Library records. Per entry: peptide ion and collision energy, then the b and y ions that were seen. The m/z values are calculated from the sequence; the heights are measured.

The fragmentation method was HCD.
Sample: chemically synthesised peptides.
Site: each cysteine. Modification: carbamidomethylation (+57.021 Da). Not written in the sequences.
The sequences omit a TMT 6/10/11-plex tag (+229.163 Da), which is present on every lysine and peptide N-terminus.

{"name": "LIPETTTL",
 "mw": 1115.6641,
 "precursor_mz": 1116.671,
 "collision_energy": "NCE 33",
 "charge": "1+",
 "x": [456.338, 343.254, 661.340, 682.434, 783.481, 884.529, 774.424, 985.577, 233.150, 435.245, 553.391],
 "rel_int": [100, 73, 14, 11, 7, 5, 4, 3, 2, 1, 1],
 "ion": ["b2", "b1", "y6", "b4", "b5", "b6", "y7", "b7", "y2", "y4", "b3"]}

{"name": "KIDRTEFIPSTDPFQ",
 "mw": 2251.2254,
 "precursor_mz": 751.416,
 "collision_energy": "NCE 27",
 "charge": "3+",
 "x": [931.525, 391.198, 731.445, 147.076, 1053.585, 294.145, 674.903, 791.357, 874.011, 823.488, 980.051, 506.225, 408.273, 601.369, 815.539, 779.971, 1461.883],
 "rel_int": [100, 44, 35, 34, 24, 11, 8, 8, 7, 6, 5, 4, 3, 3, 2, 1, 1],
 "ion": ["b12^2+", "y3", "b8^2+", "y1", "b14^2+", "y2", "b7^2+", "y7", "b11^2+", "b10^2+", "b13^2+", "y4", "b3^2+", "b6^2+", "b3", "b9^2+", "b8"]}

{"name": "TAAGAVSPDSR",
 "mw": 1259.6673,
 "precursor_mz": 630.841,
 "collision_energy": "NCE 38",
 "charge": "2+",
 "x": [262.151, 999.531, 601.351, 787.451, 700.419, 331.218, 175.119, 402.255, 473.292, 530.314, 930.464, 859.427, 474.231, 1086.563],
 "rel_int": [100, 23, 21, 16, 14, 12, 11, 9, 8, 6, 6, 5, 2, 2],
 "ion": ["y2", "b9", "b5", "b7", "b6", "b1", "y1", "b2", "b3", "b4", "y10", "y9", "y4", "b10"]}

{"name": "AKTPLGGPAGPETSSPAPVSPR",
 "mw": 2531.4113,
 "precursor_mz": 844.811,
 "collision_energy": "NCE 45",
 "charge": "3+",
 "x": [542.350, 723.415, 380.260, 513.839, 658.465, 555.325, 759.513, 998.527, 272.172, 897.479, 485.328, 626.395, 654.906, 301.207, 810.447, 1083.693, 175.119, 1224.622, 359.204, 1281.643, 1026.671, 329.736, 969.650, 1127.569, 590.876, 1352.680, 767.953, 1563.776, 458.272, 1449.733, 278.166, 428.786, 1251.782, 1308.804, 1773.913, 856.566, 1506.755, 818.477, 1676.860],
 "rel_int": [100, 71, 63, 57, 53, 44, 41, 39, 36, 35, 34, 34, 30, 29, 29, 27, 23, 23, 22, 21, 20, 17, 13, 13, 11, 9, 6, 6, 5, 5, 4, 4, 4, 4, 4, 3, 3, 2, 1],
 "ion": ["b7^2+", "y7", "b3^2+", "b6^2+", "b2", "y5", "b3", "y10", "y2", "y9", "b5^2+", "b9^2+", "b10^2+", "b1", "y8", "b7", "y1", "y12", "y3", "y13", "b6", "b2^2+", "b5", "y11", "b8^2+", "y14", "b12^2+", "y17", "y4", "y15", "y5^2+", "b4^2+", "b9", "b10", "y19", "b4", "y16", "b13^2+", "y18"]}

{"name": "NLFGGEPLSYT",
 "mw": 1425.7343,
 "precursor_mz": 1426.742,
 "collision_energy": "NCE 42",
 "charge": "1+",
 "x": [344.213, 457.297, 661.387, 604.366, 718.409, 847.451, 944.504],
 "rel_int": [100, 44, 22, 19, 19, 11, 3],
 "ion": ["b1", "b2", "b4", "b3", "b5", "b6", "b7"]}

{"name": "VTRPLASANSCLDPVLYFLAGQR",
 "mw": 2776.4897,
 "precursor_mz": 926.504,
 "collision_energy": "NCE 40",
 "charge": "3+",
 "x": [1163.657, 807.927, 967.536, 854.452, 175.119, 691.389, 570.340, 693.872, 329.239, 613.856, 1066.604, 431.236, 1278.684, 856.454, 1614.847, 586.387, 750.414, 905.988, 360.199, 430.286, 477.800, 513.319, 1139.673, 1386.736, 1025.630, 303.178, 1391.768],
 "rel_int": [100, 89, 43, 41, 38, 30, 28, 24, 17, 16, 16, 14, 13, 12, 10, 9, 9, 9, 8, 8, 7, 7, 6, 6, 5, 4, 4],
 "ion": ["y10", "b13^2+", "y8", "y7", "y1", "y6", "b9^2+", "b11^2+", "b1", "b10^2+", "y9", "y4", "y11", "b14^2+", "b13", "b3", "b12^2+", "b15^2+", "y3", "b2", "b7^2+", "b8^2+", "b9", "b11", "b8", "y2", "y12"]}

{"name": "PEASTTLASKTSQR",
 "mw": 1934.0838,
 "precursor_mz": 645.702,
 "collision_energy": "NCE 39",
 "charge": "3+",
 "x": [175.119, 614.335, 456.266, 880.993, 527.303, 740.420, 816.430, 715.382, 722.924, 390.210, 491.257, 704.901, 816.964, 935.547, 1006.584, 303.178, 468.277, 610.862, 661.385, 773.448, 804.941, 1000.551, 1119.668, 1220.716],
 "rel_int": [100, 77, 32, 27, 23, 23, 23, 14, 14, 9, 9, 9, 9, 9, 9, 5, 5, 5, 5, 5, 5, 5, 5, 5],
 "ion": ["y1", "b4", "b2", "b13^2+", "b3", "y12^2+", "b6", "b5", "b10^2+", "y3", "y4", "y11^2+", "b12^2+", "y6", "y7", "y2", "y6^2+", "y9^2+", "y10^2+", "b11^2+", "y13^2+", "b8", "y8", "y9"]}

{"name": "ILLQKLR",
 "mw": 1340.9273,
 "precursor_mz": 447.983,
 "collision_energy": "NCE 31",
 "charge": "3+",
 "x": [527.873, 584.415, 175.119, 456.338, 500.347, 569.422, 343.254, 697.481, 443.805, 999.688, 387.263, 886.604, 288.203, 773.519, 323.234],
 "rel_int": [100, 69, 57, 40, 36, 25, 19, 7, 6, 4, 3, 3, 2, 2, 1],
 "ion": ["b5^2+", "b6^2+", "y1", "b2", "y6^2+", "b3", "b1", "b4", "y5^2+", "y6", "y4^2+", "y5", "y2", "y4", "y3^2+"]}

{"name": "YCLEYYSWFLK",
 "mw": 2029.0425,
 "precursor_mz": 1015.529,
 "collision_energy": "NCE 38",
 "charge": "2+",
 "x": [376.276, 795.391, 553.264, 958.454, 489.360, 393.234, 636.428, 909.540, 666.348, 1121.517, 1208.550, 822.508, 1072.603, 1235.666, 1364.709, 1541.697, 1394.629, 1477.793, 1637.823],
 "rel_int": [100, 93, 67, 63, 58, 52, 45, 36, 32, 29, 29, 24, 18, 14, 6, 6, 5, 3, 3],
 "ion": ["y1", "b4", "b2", "b5", "y2", "b1", "y3", "y5", "b3", "b6", "b7", "y4", "y6", "y7", "y8", "b9", "b8", "y9", "y10"]}

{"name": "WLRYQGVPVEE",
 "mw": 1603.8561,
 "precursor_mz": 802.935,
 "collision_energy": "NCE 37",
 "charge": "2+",
 "x": [1132.646, 615.353, 566.827, 517.293, 1033.578, 473.224, 664.887, 729.409, 416.250, 277.103, 529.334, 1189.621, 488.782, 685.435, 148.060, 1076.537, 1328.768, 976.557, 376.171, 848.498],
 "rel_int": [100, 82, 77, 62, 61, 53, 43, 43, 22, 18, 16, 16, 14, 14, 11, 10, 10, 9, 7, 6],
 "ion": ["b7", "b8^2+", "b7^2+", "b6^2+", "b6", "y4", "b9^2+", "b10^2+", "b1", "y2", "b2", "y10", "b5^2+", "b3", "y1", "y9", "b9", "b5", "y3", "b4"]}

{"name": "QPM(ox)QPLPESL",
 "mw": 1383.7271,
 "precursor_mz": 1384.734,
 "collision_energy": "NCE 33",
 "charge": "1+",
 "x": [358.229, 730.376, 445.229, 940.512, 655.366, 1027.513, 602.317, 455.282, 827.428, 783.425, 1166.608, 1253.640, 558.313],
 "rel_int": [100, 54, 48, 40, 33, 22, 17, 8, 8, 7, 7, 4, 3],
 "ion": ["b1", "b4", "y4", "b6", "y6", "y9", "b3", "b2", "b5", "y7", "b8", "b9", "y5"]}

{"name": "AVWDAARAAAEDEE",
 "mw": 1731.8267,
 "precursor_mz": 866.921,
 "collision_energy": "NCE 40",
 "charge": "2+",
 "x": [301.207, 701.382, 400.276, 1032.459, 772.419, 728.873, 500.282, 843.456, 586.355, 671.359, 1333.566, 148.060, 571.319, 1147.486, 961.422, 1432.634, 535.801, 606.838, 890.385, 392.130, 793.394, 277.103],
 "rel_int": [100, 65, 53, 37, 29, 27, 14, 13, 12, 10, 7, 5, 5, 5, 4, 4, 3, 3, 3, 2, 2, 1],
 "ion": ["b1", "b4", "b2", "y10", "b5", "b12^2+", "b7^2+", "b6", "b3", "b11^2+", "y12", "y1", "b9^2+", "y11", "y9", "y13", "b8^2+", "b10^2+", "y8", "y3", "b13^2+", "y2"]}

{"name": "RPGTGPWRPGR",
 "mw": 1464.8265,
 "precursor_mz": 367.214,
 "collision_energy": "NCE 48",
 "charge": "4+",
 "x": [329.193, 175.119, 349.711, 232.140, 321.200, 165.100, 193.639, 413.228, 270.676, 398.237, 384.717, 386.271, 492.262, 698.415, 243.151, 412.238, 463.751, 641.393],
 "rel_int": [100, 71, 34, 26, 7, 6, 6, 6, 5, 5, 4, 4, 3, 3, 2, 2, 2, 2],
 "ion": ["y3", "y1", "b5^2+", "y2", "b4^2+", "y3^2+", "b1^2+", "y7^2+", "b3^2+", "b6^2+", "y6^2+", "b1", "y9^2+", "b5", "y4^2+", "b9^3+", "y8^2+", "b4"]}